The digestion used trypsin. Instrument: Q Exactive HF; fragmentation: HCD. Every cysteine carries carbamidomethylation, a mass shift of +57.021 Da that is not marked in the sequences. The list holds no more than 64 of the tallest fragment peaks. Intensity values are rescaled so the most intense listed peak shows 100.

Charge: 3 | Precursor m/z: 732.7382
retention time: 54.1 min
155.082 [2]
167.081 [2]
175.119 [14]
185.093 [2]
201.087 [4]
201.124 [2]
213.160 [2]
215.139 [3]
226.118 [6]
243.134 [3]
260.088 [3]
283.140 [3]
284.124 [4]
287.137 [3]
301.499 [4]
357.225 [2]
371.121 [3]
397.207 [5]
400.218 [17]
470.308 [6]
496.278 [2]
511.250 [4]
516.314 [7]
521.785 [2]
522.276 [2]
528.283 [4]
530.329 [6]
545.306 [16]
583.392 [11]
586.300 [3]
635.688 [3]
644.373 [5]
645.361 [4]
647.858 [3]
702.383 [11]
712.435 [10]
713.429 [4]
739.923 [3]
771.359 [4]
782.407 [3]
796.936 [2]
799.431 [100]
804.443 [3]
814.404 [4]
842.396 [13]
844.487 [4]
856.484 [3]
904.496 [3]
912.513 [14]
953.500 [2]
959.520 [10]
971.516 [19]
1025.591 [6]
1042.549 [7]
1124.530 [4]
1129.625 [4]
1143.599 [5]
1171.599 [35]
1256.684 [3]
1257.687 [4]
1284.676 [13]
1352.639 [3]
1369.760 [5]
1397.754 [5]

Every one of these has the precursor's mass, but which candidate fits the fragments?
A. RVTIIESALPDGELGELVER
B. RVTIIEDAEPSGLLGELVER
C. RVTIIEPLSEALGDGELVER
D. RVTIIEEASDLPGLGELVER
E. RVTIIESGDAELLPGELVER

(E)
Matched b and y ions by option: 9 for A, 8 for B, 8 for C, 10 for D and 20 for E.

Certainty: 0.99
Labelled peaks:
155.082	int PG
175.119	y1
201.087	int AE
201.124	int VT
213.160	int LV
215.139	int TI
243.134	int IE
260.088	int SGD
284.124	int PGE
287.137	y2-17
357.225	b3
397.207	int LPGE
400.218	y7^2
470.308	b4
496.278	int PGELV
516.314	y4
521.785	b10^2
583.392	b5
586.300	b11^2
645.361	y5
702.383	y6
712.435	b6
782.407	y7-17
799.431	y7
856.484	b8
912.513	y8
953.500	b9-18
971.516	b9
1025.591	y9
1042.549	b10
1143.599	a11
1171.599	b11
1256.684	a12
1257.687	a12+i
1284.676	b12
1369.760	a13
1397.754	b13